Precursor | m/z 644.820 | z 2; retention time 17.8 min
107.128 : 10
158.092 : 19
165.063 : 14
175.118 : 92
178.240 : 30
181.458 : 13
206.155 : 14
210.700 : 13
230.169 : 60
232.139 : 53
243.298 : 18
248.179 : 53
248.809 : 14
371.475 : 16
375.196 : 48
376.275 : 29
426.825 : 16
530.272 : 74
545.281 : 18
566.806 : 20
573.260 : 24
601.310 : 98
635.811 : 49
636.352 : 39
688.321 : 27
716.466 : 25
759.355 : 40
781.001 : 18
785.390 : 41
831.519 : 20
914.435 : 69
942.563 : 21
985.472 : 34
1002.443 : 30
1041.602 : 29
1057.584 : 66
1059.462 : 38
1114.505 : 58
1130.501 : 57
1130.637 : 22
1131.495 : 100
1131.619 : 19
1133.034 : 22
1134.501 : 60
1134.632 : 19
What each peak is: 175.118 = y1 +R; 375.196 = y3 +AE; 688.321 = y6 +PSE; 759.355 = y7 +A; 1002.443 = y10 +GGE; 530.272 = b4; 601.310 = b5 +A; 785.390 = b7 +PS; 914.435 = b8 +E; 985.472 = b9 +A; 1114.505 = b10 +E; 158.092 = y1-NH3; 573.260 = y5-H2O; 635.811 = precursor-H2O++; 230.169 = tag ion
Best match: (tmt)-GGGEAPSEAER
Reliability: confident, 99%
Mods: a TMT 6/10/11-plex tag on the N-terminus
Chemical formula: C49[13C]4H86N15[15N]O21
Intensity explained: 46%
Protein: Paralemmin 3 (PALM3, A0ABI8ASW0)
Species: Felis catus
Measured neutral mass: 1287.625 Da
Residues the ladder does not order: G2-E4, P6-S7

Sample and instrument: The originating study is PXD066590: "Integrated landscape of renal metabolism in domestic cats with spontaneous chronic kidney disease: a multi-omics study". The sample was obtained from Felis catus. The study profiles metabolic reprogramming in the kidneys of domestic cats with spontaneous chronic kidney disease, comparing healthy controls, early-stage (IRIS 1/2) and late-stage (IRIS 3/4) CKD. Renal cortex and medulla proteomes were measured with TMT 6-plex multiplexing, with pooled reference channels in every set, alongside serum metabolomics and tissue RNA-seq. Experimental condition: material: kidney cortex. The peptides result from digestion with trypsin. Instrument = Orbitrap Fusion Lumos.